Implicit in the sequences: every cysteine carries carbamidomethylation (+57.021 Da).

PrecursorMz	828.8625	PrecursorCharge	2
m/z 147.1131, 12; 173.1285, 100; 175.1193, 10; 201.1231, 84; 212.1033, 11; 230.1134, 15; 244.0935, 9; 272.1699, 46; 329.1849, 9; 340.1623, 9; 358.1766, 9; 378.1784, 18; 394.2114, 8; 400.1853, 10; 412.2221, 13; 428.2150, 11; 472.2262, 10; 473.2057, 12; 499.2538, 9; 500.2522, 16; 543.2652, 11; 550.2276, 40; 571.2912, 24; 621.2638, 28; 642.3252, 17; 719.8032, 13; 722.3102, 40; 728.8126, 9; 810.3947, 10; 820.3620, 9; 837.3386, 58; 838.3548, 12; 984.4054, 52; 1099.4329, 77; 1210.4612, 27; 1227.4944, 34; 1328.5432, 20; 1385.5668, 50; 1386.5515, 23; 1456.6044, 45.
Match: SIAGTQDFDTAGDCAK - 99%
Modifications: only the fixed ones | Theoretical neutral mass: 1655.7097 Da | Cleavages seen: 12 of 15 | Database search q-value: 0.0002 | Order not fixed by the main ion series: S1-I2, G12-D13, C14-A15
Ion assignments:
* 147.11 = y1
* 173.13 = a2
* 201.12 = b2
* 212.10 = int TQ-H2O
* 230.11 = int TQ
* 244.09 = int QD
* 329.18 = b4
* 378.18 = y3
* 412.22 = b5-H2O
* 550.23 = y5
* 621.26 = y6
* 719.80 = y14-H2O(2+)
* 722.31 = y7
* 728.81 = y14(2+)
* 837.34 = y8
* 984.41 = y9
* 1099.43 = y10
* 1210.46 = y11-NH3
* 1227.49 = y11
* 1328.54 = y12
* 1385.57 = y13
* 1456.60 = y14

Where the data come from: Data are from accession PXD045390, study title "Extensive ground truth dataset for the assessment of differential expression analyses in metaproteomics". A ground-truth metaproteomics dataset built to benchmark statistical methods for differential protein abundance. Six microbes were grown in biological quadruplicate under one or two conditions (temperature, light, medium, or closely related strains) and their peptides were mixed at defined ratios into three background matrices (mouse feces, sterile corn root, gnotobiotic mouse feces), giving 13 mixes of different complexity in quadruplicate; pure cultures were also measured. Protease for the digest: trypsin. Instrument used: Orbitrap Exploris 480. Fragmentation used: HCD.